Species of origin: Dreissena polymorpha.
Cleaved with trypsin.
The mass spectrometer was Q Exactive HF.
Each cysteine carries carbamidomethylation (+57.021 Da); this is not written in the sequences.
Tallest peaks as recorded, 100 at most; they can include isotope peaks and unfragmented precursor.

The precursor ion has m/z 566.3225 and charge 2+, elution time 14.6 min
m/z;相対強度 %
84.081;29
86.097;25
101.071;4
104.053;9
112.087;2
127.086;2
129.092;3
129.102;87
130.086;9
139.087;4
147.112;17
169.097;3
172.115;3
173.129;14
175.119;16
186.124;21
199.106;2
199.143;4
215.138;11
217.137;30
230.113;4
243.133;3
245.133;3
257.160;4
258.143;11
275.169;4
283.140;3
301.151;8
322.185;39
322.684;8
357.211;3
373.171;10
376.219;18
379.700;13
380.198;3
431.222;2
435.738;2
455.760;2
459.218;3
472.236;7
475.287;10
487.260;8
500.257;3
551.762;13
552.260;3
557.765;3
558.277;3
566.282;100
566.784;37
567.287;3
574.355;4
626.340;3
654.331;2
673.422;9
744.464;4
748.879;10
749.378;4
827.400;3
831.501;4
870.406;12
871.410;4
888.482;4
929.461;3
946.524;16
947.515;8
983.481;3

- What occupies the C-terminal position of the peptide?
  Residue: lysine (K).

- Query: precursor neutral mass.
  M = (m/z − 1.00728) × 2 = 1130.630 Da.

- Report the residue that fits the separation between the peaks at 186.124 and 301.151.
  That is a gap of 115.027, so it matches aspartate (D) (residue mass 115.027).

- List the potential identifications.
  GKDSAVVVTQK
Estimated confidence: 0.99

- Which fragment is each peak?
  147.112 is y1, 275.169 is y2, 376.219 is y3, 475.287 is y4, 574.355 is y5, 673.422 is y6, 744.464 is y7, 831.501 is y8, 946.524 is y9, 186.124 is b2, 301.151 is b3, 459.218 is b5, 230.113 is b5 2+, 129.102 is y1-H2O, 130.086 is y1-NH3, 257.160 is y2-H2O, 258.143 is y2-NH3, 169.097 is b2-NH3, 283.140 is b3-H2O, 431.222 is a5, 357.211 is SAVV internal, 373.171 is DSAV internal, 84.081 is immonium K-NH3, 101.071 is immonium Q

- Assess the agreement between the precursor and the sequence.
  The error is +0.8 ppm, given a calculated m/z of 566.3220.